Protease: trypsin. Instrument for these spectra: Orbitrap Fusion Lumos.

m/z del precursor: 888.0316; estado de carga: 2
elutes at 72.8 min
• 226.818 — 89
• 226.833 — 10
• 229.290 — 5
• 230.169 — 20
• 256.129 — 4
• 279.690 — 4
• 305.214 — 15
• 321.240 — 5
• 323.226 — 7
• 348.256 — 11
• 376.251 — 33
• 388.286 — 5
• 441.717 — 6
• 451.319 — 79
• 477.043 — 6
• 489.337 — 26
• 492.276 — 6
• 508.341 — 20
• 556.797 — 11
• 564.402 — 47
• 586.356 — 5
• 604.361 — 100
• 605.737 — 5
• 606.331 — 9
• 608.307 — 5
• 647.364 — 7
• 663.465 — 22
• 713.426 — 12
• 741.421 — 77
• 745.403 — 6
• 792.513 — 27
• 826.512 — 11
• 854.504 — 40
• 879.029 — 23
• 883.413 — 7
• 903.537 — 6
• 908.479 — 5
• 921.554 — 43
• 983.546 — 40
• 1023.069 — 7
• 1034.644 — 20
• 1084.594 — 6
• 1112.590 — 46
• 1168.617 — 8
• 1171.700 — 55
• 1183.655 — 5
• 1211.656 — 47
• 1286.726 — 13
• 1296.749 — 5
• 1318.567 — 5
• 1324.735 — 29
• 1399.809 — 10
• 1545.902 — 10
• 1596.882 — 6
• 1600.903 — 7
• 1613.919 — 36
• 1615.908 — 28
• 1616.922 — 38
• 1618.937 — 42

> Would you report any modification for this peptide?
Yes, specifically a TMTpro tag on the N-terminus and a TMTpro tag on K10.

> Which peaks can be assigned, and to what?
y1+ (451.319), y2+ (564.402), y3+ (663.465), y4+ (792.513), y5+ (921.554), y6+ (1034.644), y7+ (1171.700), y7++ (586.356), y8+ (1286.726), y9+ (1399.809), b1+ (376.251), b2+ (489.337), b3+ (604.361), b4+ (741.421), b5+ (854.504), b6+ (983.546), b6++ (492.276), b7+ (1112.590), b7++ (556.797), b8+ (1211.656), b8++ (606.331), b9+ (1324.735), y5-H2O+ (903.537), a1+ (348.256), a4+ (713.426), a5+ (826.512), a7+ (1084.594), a8+ (1183.655), a9+ (1296.749), precursor-H2O++ (879.029), intact tag (305.214)

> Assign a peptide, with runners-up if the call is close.
1. [TMTpro]-ALDHIEEVIK[TMTpro] (confidence 99%)

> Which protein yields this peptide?
DNA gyrase subunit A (gyrA, Q6MRR7), residues 387 to 396.

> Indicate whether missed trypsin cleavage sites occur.
No, none.